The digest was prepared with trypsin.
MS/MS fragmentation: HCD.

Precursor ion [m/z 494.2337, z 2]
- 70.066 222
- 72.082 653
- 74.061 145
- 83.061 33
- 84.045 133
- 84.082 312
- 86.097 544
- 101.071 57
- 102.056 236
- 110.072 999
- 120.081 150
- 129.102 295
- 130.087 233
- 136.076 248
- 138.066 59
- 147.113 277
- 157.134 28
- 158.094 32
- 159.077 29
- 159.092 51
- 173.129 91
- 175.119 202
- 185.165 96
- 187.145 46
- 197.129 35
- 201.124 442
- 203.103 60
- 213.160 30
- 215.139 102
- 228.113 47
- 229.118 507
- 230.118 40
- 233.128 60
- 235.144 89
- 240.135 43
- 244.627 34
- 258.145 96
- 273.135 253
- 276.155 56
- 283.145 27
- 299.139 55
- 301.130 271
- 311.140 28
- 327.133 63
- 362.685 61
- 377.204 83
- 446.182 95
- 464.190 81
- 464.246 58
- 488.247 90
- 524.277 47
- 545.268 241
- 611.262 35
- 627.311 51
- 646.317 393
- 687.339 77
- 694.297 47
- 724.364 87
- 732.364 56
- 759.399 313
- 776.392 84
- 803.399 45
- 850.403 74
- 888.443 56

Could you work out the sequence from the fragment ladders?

For the precursor at m/z 494.2337 in charge state 2+, the neutral mass is 986.453 Da.

Take water plus a proton (19.018) as the start and read the y series from the C-terminus:
y1 147.113: +128.095 = K
y2 276.155: +129.042 = E
y3 377.204: +101.049 = T
y4 524.277: +147.073 = F
y5 687.339: +163.062 = Y
y6 850.403: +163.064 = Y
Final y -> MH+: 137.06 = H

b ladder, read from the N-terminal end, beginning with a proton (1.007):
b2 301.130: +300.123 = possibly H + Y, or N + W (order not shown)
b3 464.190: +163.060 = Y
b4 611.262: +147.072 = F
End of the b ladder to MH+ - H2O: 358.19 = a gap (residues unknown)

The peptide assignment is HYYFTEK, for which the calculated mass is 986.450 Da.

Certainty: 0.99
Peaks accounted for:
147.113 → y1
276.155 → y2
377.204 → y3
524.277 → y4
687.339 → y5
850.403 → y6
301.130 → b2
464.190 → b3
611.262 → b4
129.102 → y1-H2O
130.087 → y1-NH3
258.145 → y2-H2O
446.182 → b3-H2O
694.297 → b5-H2O
273.135 → a2
74.061 → imm. T
84.045 → imm. E-H2O
84.082 → imm. K-NH3
102.056 → imm. E
110.072 → imm. H
120.081 → imm. F
136.076 → imm. Y
Likely co-fragmented peptide: VEITGPTDR, charge 2, m/z 494.26; its peaks: y1 175.119, b2 229.118, y4 488.247, y5 545.268, y6 646.317, y7 759.399, y8 888.443